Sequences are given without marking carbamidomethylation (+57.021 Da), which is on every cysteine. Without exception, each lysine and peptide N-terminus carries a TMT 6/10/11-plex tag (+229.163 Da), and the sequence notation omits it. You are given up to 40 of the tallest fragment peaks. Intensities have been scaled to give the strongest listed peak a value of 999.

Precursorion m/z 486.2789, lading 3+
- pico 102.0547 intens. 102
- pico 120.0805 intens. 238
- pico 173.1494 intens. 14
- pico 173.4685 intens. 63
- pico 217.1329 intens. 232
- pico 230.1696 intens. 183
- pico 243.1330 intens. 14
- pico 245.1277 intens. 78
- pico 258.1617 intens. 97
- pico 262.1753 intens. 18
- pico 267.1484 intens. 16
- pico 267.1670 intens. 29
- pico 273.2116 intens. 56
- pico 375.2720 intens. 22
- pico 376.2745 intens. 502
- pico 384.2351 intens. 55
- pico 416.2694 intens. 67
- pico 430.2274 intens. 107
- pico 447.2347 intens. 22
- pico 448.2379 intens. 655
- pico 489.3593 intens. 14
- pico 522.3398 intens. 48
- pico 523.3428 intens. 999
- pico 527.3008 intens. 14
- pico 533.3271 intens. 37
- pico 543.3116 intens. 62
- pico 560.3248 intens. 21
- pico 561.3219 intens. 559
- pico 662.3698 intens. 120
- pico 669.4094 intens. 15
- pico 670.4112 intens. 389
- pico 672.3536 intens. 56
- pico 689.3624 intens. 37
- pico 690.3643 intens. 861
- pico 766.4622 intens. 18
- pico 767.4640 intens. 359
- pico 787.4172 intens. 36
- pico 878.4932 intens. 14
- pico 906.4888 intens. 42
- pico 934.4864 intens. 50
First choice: W[+31.9898]IEPFFK
How sure: 90%
Modified residues: dioxidation on W1
Calculated mass: 1455.8168 Da
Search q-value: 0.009
Taxon: Chaetomium thermophilum
Observed mass: 1455.815 Da
Annotation: [(102.0547, "imm. E"), (120.0805, "imm. F"), (217.1329, "int. PF-CO"), (230.1696, "cleaved tag"), (243.1330, "int. IE"), (245.1277, "int. PF"), (262.1753, "y2^2+"), (376.2745, "y1"), (384.2351, "y4^2+"), (448.2379, "b1"), (523.3428, "y2"), (533.3271, "a2"), (543.3116, "b2-H2O"), (561.3219, "b2"), (662.3698, "a3"), (670.4112, "y3"), (672.3536, "b3-H2O"), (690.3643, "b3"), (767.4640, "y4"), (787.4172, "b4"), (878.4932, "y5-H2O"), (906.4888, "a5"), (934.4864, "b5")]

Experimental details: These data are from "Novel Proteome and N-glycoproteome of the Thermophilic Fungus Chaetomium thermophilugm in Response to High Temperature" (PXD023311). Sample: Thermochaetoides thermophila. Recorded for this sample: strain: CGMCC 3.17990; material: mycelium; medium: CCM medium; time: 3 days growth; temperature: 30, 50 and 55 °C mixed in one TMT set; fraction: 16. enzyme=trypsin. The spectra come from Q Exactive Plus, and fragmentation was by HCD.